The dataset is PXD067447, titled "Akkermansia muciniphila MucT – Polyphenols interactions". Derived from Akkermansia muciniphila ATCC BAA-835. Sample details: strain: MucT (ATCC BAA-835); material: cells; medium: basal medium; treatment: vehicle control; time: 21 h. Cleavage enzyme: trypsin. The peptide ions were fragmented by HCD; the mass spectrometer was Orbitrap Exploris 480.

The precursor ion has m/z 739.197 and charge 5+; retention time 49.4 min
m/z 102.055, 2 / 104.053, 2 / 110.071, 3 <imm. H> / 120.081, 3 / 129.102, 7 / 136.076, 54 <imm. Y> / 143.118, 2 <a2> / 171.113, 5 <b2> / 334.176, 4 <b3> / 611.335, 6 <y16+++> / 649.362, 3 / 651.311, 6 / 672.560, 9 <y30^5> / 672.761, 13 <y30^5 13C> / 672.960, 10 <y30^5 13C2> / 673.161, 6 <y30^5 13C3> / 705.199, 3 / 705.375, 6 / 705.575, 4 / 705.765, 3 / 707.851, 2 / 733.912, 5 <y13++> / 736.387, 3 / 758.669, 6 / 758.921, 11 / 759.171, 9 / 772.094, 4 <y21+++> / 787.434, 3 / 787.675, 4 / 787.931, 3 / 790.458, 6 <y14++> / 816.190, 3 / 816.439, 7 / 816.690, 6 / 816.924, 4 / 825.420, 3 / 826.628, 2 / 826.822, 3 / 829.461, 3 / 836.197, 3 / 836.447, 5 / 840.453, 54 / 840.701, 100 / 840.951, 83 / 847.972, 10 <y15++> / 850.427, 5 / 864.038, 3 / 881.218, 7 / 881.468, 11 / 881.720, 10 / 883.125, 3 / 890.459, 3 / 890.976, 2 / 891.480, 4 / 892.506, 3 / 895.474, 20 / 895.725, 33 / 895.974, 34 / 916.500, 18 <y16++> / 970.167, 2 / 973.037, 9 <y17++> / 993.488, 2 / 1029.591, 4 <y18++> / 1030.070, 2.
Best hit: LGYPDDLRDYGIGAQILHDLGANQLRLLTNNPR
Match probability: 0.90
Elemental formula: C162H259N49O50
Calculated mass: 3690.9230 Da
Matched intensity: 25%
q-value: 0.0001
Protein: Riboflavin biosynthesis protein RibBA (ribBA, B2UNE8)
Location: 327-359
Protein's organism: Akkermansia muciniphila